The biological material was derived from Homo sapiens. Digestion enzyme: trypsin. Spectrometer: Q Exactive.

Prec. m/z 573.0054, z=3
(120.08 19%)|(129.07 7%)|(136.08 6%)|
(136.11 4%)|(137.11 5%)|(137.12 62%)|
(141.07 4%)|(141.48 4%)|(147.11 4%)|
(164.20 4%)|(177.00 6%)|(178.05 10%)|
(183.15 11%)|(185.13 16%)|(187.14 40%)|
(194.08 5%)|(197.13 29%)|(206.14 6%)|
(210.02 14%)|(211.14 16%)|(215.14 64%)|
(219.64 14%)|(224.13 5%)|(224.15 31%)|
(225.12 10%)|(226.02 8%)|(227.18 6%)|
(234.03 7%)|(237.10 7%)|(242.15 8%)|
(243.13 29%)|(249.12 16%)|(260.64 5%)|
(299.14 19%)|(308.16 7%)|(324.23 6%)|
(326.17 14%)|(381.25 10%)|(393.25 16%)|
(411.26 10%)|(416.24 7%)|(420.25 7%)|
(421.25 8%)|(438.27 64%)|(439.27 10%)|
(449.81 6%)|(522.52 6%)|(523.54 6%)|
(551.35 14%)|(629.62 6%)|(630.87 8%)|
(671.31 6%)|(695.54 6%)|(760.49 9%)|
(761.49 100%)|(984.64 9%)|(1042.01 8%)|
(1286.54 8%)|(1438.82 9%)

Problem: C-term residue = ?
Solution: Arginine, symbol R.

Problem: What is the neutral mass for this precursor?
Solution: 1715.994 Da [(m/z − 1.00728) × 3].

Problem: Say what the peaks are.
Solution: 185.13 y(1) +R(+10), 242.15 y(2) +G, 438.27 y(4) +PV, 219.64 y(4)++, 551.35 y(5) +L, 761.49 y(7) +PL, 381.25 y(7)++, 984.64 y(9) +SK(+8), 630.87 y(11)++ +EF, 243.13 b(2) +EL, 421.25 y(4)-NH3, 225.12 b(2)-H2O, 326.17 b(3)-H2O, 215.14 a(2), 183.15 internal PL-CO, 197.13 internal PV, 206.14 internal SK(+8)-H2O, 211.14 internal PL, 224.15 internal SK(+8), 227.18 internal LL, 324.23 internal PLL, 120.08 imm(F)

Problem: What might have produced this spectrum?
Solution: ELTIEFSK(+8)PLLPVGR(+10)
Confidence in the match: 99%

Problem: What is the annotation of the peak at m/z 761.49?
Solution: Peak at m/z 761.49, assigned y(7): the last 7 residues (PLLPVGR), charge 1+.

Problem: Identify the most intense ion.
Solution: m/z 761.49, ion y(7), the last 7 residues (PLLPVGR), charge 1+.